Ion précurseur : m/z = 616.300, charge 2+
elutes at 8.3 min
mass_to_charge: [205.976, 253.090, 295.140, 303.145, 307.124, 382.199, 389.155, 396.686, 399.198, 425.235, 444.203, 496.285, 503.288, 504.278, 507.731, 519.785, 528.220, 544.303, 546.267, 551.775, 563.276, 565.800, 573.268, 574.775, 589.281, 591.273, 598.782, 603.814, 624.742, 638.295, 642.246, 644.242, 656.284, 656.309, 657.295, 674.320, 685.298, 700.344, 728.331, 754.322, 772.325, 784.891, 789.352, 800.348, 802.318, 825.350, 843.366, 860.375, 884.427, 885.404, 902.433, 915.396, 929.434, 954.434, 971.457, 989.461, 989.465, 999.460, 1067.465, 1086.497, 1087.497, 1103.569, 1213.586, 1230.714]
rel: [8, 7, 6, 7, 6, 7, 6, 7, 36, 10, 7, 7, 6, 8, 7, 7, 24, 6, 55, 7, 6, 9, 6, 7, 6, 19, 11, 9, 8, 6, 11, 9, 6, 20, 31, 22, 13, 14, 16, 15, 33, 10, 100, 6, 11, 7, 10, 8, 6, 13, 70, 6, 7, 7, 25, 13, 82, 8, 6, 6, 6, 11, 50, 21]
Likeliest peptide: ELSLDQFHDK [99%]
Calculated monoisotopic mass: 1230.5881 Da; Share of listed intensity explained: 54%; Cleavages seen: 7 of 9; From protein: Calnexin (Canx, P35564); Specificity: one end was not made by the enzyme
Identified fragments:
| m/z | ion |
|---|---|
| 399.198 | y3 |
| 425.235 | b4-H2O |
| 528.220 | internal DQFH |
| 546.267 | y4 |
| 551.775 | y9^2 |
| 656.309 | y5-H2O |
| 657.295 | y5-NH3 |
| 674.320 | y5 |
| 772.325 | y6-NH3 |
| 789.352 | y6 |
| 884.427 | y7-H2O |
| 885.404 | y7-NH3 |
| 902.433 | y7 |
| 971.457 | y8-H2O |
| 989.465 | y8 |
| 1067.465 | b9-H2O |

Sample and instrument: This sample is of Mus musculus origin. Experimental condition: material: sperm; genotype: wild type; extract: urea lysate, trypsin digest. Digestion enzyme: trypsin. The instrument used was timsTOF Pro.